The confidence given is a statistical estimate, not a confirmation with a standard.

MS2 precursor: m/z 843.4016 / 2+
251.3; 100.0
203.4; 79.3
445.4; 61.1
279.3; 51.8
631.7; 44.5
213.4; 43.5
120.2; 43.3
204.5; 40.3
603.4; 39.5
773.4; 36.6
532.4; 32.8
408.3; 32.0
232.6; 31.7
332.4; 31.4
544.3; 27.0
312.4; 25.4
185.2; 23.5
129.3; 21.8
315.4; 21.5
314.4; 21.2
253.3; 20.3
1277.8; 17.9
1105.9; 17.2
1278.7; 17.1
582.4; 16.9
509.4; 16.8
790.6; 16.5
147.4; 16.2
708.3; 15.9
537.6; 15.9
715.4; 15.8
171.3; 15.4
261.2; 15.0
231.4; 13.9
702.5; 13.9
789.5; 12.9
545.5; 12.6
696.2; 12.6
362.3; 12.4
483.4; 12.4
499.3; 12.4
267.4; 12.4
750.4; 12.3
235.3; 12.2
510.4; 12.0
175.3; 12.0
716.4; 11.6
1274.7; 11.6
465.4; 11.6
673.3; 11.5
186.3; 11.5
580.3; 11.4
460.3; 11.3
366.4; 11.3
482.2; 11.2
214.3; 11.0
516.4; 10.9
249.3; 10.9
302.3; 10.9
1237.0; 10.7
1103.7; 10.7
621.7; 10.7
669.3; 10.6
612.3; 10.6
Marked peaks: 175.3: y1, 532.4: y6, 603.4: y7, 773.4: y9, 235.3: b2, 537.6: b5, 750.4: b7, 509.4: a5
Top hit: FSSQSNVYGLAGGADGR (0.95)
PTMs: none; Intensity explained: 13%; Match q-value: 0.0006; Taxon: Mus musculus; Residues whose order the peaks leave open: F1-S2, S3-S5, N6-V7, G9-L10, G12-G16

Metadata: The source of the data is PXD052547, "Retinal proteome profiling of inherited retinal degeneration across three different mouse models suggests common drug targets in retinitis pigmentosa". Origin (species): Mus musculus. Recorded for this sample: material: retina; genotype: RhoP23H/WT heterozygous; health: retinitis pigmentosa model (autosomal dominant). Protease for the digest: trypsin. Mass spectrometer Orbitrap Fusion Lumos, fragmentation HCD. Fragment m/z values are accurate only to about 0.5.